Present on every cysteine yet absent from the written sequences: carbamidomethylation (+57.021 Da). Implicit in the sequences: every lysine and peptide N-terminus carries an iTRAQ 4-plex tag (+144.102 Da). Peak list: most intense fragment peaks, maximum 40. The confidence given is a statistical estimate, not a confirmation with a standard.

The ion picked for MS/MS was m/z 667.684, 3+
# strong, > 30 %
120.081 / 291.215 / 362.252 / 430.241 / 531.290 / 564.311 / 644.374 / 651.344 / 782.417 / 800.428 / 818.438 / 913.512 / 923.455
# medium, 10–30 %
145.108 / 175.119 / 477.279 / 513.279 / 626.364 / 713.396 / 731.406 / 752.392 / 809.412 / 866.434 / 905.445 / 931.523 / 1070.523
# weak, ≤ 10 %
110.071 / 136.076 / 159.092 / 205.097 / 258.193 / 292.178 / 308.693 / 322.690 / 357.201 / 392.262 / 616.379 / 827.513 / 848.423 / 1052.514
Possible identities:
1) LGN[Deamidated]TISSLFGGGTSSDAK [very strong]
Intensity explained: 88%; Cleavages seen: 16 of 17; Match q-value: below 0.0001; Source protein: Hypoxia up-regulated protein 1 (Hyou1, Q9JKR6); Order not shown by the fragments: G2-N3
Annotated peaks: y1 = 291.215 | y2 = 362.252 | y3 = 477.279 | y4 = 564.311 | y5 = 651.344 | y6 = 752.392 | y7 = 809.412 | y8 = 866.434 | y9 = 923.455 | y10 = 1070.523 | b1 = 258.193 | b3 = 430.241 | b4 = 531.290 | b5 = 644.374 | b6 = 731.406 | b7 = 818.438 | b8 = 931.523 | y8-H2O = 848.423 | y9-H2O = 905.445 | y10-H2O = 1052.514 | b4-H2O = 513.279 | b5-H2O = 626.364 | b6-H2O = 713.396 | b7-H2O = 800.428 | b8-H2O = 913.512 | a5 = 616.379 | int. FG = 205.097 | imm. F = 120.081 | intact tag = 145.108

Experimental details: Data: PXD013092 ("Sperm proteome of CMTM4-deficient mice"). The sample was taken from Mus musculus. Recorded for this sample: material: sperm; itraq mix: Cmtm4 knockout and wild type. Digestion of the proteins employed trypsin. Measurements were performed with Q Exactive as the instrument.